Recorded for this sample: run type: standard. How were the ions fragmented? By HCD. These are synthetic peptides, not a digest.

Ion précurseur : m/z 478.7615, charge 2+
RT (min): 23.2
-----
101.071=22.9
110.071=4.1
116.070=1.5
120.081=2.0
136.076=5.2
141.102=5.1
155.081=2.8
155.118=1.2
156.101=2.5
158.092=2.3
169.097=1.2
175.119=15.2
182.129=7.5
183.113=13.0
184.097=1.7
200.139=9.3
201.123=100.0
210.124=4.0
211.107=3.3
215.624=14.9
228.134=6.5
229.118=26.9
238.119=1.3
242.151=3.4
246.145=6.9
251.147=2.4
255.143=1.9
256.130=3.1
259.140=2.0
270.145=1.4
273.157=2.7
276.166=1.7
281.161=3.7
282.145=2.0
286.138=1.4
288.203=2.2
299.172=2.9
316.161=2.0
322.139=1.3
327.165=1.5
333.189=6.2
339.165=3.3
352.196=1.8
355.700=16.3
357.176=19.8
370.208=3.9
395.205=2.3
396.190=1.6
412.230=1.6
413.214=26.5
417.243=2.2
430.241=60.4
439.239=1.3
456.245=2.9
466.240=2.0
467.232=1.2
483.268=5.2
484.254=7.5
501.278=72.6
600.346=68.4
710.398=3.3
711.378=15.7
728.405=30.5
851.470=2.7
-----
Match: DLQVAPGTR
Posterior probability: 0.99
Molecular formula: C40H69N13O14; Calculated mass: 955.5087 Da; Precursor neutral mass: 955.508 Da
Matched peaks:
-----
101.071=22.9 [Q immonium]
110.071=4.1 [?]
116.070=1.5 [?]
120.081=2.0 [?]
136.076=5.2 [?]
141.102=5.1 [internal AP-CO]
155.081=2.8 [internal PG]
155.118=1.2 [?]
156.101=2.5 [?]
158.092=2.3 [y1-NH3]
169.097=1.2 [internal AP]
175.119=15.2 [y1]
182.129=7.5 [?]
183.113=13.0 [?]
184.097=1.7 [?]
200.139=9.3 [internal QV-CO]
201.123=100.0 [a2]
210.124=4.0 [?]
211.107=3.3 [b2-H2O]
215.624=14.9 [y4^2+]
228.134=6.5 [internal QV]
229.118=26.9 [b2]
238.119=1.3 [internal PGT-H2O]
242.151=3.4 [internal LQ]
246.145=6.9 [?]
251.147=2.4 [?]
255.143=1.9 [?]
256.130=3.1 [internal PGT]
259.140=2.0 [y2-NH3]
270.145=1.4 [?]
273.157=2.7 [?]
276.166=1.7 [y2]
281.161=3.7 [?]
282.145=2.0 [?]
286.138=1.4 [?]
288.203=2.2 [?]
299.172=2.9 [internal QVA]
316.161=2.0 [y3-NH3]
322.139=1.3 [?]
327.165=1.5 [internal APGT]
333.189=6.2 [y3]
339.165=3.3 [b3-H2O]
352.196=1.8 [?]
355.700=16.3 [y7-H2O^2+]
357.176=19.8 [b3]
370.208=3.9 [?]
395.205=2.3 [?]
396.190=1.6 [?]
412.230=1.6 [y4-H2O]
413.214=26.5 [y4-NH3]
417.243=2.2 [?]
430.241=60.4 [y4]
439.239=1.3 [?]
456.245=2.9 [b4]
466.240=2.0 [?]
467.232=1.2 [?]
483.268=5.2 [y5-H2O]
484.254=7.5 [y5-NH3]
501.278=72.6 [y5]
600.346=68.4 [y6]
710.398=3.3 [y7-H2O]
711.378=15.7 [y7-NH3]
728.405=30.5 [y7]
851.470=2.7 [?]
-----